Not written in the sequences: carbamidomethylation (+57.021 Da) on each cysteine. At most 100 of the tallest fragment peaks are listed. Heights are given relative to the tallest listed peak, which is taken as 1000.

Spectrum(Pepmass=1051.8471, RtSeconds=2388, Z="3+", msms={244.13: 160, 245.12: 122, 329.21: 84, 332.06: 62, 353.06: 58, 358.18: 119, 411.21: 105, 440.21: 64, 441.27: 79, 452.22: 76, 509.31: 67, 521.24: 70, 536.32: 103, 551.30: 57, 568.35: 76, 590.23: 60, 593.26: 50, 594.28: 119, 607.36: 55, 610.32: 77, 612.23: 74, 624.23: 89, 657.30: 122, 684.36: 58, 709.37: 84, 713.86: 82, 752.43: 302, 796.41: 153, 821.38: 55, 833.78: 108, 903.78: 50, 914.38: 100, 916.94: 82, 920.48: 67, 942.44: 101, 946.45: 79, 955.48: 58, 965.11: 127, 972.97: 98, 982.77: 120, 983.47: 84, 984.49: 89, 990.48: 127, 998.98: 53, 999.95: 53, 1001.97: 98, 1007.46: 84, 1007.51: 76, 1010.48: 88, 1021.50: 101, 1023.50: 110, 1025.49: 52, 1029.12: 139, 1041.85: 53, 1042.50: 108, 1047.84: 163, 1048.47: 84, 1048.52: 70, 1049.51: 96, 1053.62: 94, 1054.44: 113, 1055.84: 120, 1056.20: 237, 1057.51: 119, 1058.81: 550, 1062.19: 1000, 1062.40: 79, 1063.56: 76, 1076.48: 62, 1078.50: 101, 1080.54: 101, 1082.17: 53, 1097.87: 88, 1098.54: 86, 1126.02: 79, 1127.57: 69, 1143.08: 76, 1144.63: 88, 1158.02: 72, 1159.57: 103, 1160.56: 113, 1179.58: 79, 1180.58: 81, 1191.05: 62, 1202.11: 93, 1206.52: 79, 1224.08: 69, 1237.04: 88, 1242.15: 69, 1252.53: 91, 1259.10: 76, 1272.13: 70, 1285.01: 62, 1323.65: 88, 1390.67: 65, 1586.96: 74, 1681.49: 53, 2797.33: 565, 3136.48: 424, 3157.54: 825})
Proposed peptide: TAALPLGQPGRVDYDYNYLSYSTGVNYR (high)
Modifications: none | Molecular formula: C142H209N37O45 | Calculated mass: 3152.5203 Da | Precursor mass error: -0.3 ppm | Bonds covered: 7 of 27 | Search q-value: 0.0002 | Precursor neutral mass: 3152.519 Da
Ion assignments:
- 244.13: b3
- 551.30: y4
- 709.37: y6
- 752.43: b8
- 796.41: y7
- 942.44: y8-NH3
- 1144.63: b12-NH3
- 1159.57: y10
- 1179.58: b21++
- 1390.67: y24-NH3++
- 2797.33: y24

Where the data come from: Sample from Caulobacter vibrioides NA1000. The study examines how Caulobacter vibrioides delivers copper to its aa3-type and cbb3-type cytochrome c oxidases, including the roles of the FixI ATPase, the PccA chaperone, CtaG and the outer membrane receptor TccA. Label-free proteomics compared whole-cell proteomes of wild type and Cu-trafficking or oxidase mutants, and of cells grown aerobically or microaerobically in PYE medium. The sample: strain: NA1000; material: whole cells. The protease here was trypsin. Data were collected on timsTOF Pro.